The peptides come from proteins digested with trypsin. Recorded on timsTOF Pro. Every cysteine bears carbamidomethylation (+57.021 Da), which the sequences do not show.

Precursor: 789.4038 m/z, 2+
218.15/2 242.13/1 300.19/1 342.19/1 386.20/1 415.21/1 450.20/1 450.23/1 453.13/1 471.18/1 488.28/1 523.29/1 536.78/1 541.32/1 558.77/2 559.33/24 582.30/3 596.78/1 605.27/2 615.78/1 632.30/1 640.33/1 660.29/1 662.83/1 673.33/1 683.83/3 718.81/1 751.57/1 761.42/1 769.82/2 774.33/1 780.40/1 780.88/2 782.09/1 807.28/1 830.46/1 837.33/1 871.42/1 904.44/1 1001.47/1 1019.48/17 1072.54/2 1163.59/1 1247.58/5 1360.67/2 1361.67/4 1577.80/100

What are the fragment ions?
218.15 → y2+ +AK
559.33 → y5+ +PML
830.46 → y7+ +RD
1163.59 → y10+ +FGE
582.30 → y10++
300.19 → b3+ +VIS
415.21 → b4+ +D
904.44 → b8+
1019.48 → b9+ +D
558.77 → b10++ +P
1247.58 → b11+ +M
1360.67 → b12+ +L
1001.47 → b9-H2O+
615.78 → b11-NH3++
780.40 → prec-H2O++
780.88 → prec-NH3++
1577.80 → prec+

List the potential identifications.
VISDFGERDPMLAK
Probability: 99%
Also possible: none

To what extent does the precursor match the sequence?
The computed m/z is 789.4032; the error is therefore +0.7 ppm.

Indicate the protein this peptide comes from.
Type I protein secretion ATP-binding protein RsaD (rsaD, A0A0H3C5F7), residues 542 to 555.

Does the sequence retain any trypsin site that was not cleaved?
Yes, 1: after R8.